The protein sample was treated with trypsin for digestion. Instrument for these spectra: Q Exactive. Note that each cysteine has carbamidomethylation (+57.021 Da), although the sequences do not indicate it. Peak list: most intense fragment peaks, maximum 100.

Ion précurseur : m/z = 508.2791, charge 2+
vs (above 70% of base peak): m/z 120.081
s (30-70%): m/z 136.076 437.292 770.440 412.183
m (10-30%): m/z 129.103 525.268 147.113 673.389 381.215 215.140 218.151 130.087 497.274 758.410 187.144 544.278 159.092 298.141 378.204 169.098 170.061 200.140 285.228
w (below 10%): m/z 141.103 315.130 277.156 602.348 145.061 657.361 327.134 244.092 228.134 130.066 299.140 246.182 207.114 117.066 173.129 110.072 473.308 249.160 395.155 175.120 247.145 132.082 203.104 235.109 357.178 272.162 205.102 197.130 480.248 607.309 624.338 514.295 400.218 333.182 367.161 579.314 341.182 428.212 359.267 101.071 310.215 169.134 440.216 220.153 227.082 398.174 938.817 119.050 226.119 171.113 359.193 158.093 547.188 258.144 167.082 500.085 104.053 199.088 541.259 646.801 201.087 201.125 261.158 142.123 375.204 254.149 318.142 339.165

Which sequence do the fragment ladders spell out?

The precursor's neutral mass is 1014.544 Da, given m/z 508.2791 and charge 2+.

y ladder, read from the C-terminal end, beginning with water plus a proton (19.018):
y1 147.113: +128.095 = K
y2 218.151: +71.038 = A
y3 381.215: +163.064 = Y
y4 544.278: +163.063 = Y
y5 657.361: +113.083 = L/I
y6 758.410: +101.049 = T
Interval from the last y ion to the full peptide (MH+): 257.14 = a mass that would fit E + K, or R + T

b ladder as read from the N-terminus, with a proton (1.007) as the base:
b2 145.061: +144.054 = a mass that would fit G + S
b3 258.144: +113.083 = L/I
b4 359.193: +101.049 = T

That gives <gap 144.054>LTLYYAK; these steps do not settle the rest. Each L may be isoleucine.

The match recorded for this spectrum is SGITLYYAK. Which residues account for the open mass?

144.054 = SG (calculated 144.053)
Total: 1014.539 Da calculated, 1014.544 Da from the precursor.

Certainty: 0.99
Annotation: 117.066 -> a2+ | 129.103 -> y1-H2O+ | 130.087 -> y1-NH3+ | 136.076 -> imm. Y | 145.061 -> b2+ | 147.113 -> y1+ | 200.140 -> y2-H2O+ | 201.125 -> y2-NH3+ | 218.151 -> y2+ | 254.149 -> internal GIT-H2O | 258.144 -> b3+ | 272.162 -> internal GIT | 341.182 -> b4-H2O+ | 359.193 -> b4+ | 378.204 -> internal TLY | 381.215 -> y3+ | 398.174 -> internal YYA | 440.216 -> internal LYY | 544.278 -> y4+ | 657.361 -> y5+ | 758.410 -> y6+
Apparently also in the isolation window: VFPAENIVK (2+, m/z 508.80): 246.182 -> y2+ | 247.145 -> b2+ | 359.267 -> y3+ | 473.308 -> y4+ | 602.348 -> y5+ | 673.389 -> y6+ | 770.440 -> y7+